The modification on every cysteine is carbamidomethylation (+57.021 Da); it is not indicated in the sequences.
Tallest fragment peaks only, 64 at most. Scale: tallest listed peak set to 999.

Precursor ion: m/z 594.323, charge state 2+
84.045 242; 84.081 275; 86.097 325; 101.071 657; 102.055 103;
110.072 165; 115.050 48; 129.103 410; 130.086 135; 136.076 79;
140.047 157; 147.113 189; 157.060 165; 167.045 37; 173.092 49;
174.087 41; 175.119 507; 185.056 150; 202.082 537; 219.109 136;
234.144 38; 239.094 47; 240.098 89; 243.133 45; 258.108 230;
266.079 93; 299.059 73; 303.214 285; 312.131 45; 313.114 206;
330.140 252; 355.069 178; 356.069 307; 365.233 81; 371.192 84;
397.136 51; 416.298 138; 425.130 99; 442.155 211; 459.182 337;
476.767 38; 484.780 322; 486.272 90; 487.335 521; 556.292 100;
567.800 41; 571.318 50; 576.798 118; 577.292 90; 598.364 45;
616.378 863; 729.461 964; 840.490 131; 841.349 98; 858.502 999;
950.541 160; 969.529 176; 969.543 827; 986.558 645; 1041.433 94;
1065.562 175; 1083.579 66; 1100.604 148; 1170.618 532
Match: SNQEIEAIKR
Confidence: 99%
Calculated monoisotopic mass: 1186.6306 Da
Bonds covered: 9 of 9
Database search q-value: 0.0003
Taxon: Nematostella vectensis
Stretches of unproven order: none
Peak annotations: 175.119 y1, 303.214 y2, 416.298 y3, 487.335 y4, 616.378 y5, 729.461 y6, 365.233 y6 2+, 858.502 y7, 986.558 y8, 1100.604 y9, 202.082 b2, 330.140 b3, 459.182 b4, 598.364 y5-H2O, 840.490 y7-H2O, 969.543 y8-NH3, 484.780 y8-H2O 2+, 1083.579 y9-NH3, 185.056 b2-NH3, 312.131 b3-H2O, 313.114 b3-NH3, 442.155 b4-NH3, 174.087 a2, 240.098 int(QE-H2O), 243.133 int(EI), 258.108 int(QE), 371.192 int(QEI), 84.045 Imm-E-H2O, 84.081 Imm-K-NH3, 86.097 Imm-L/I, 101.071 Imm-Q, 102.055 Imm-E

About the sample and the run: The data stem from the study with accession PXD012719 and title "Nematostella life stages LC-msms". Sample from Nematostella vectensis. Proteolysis was carried out with trypsin. The mass spectrometer used for acquisition was Q Exactive. Fragments with a clear isotope pattern were recalculated as singly charged ions.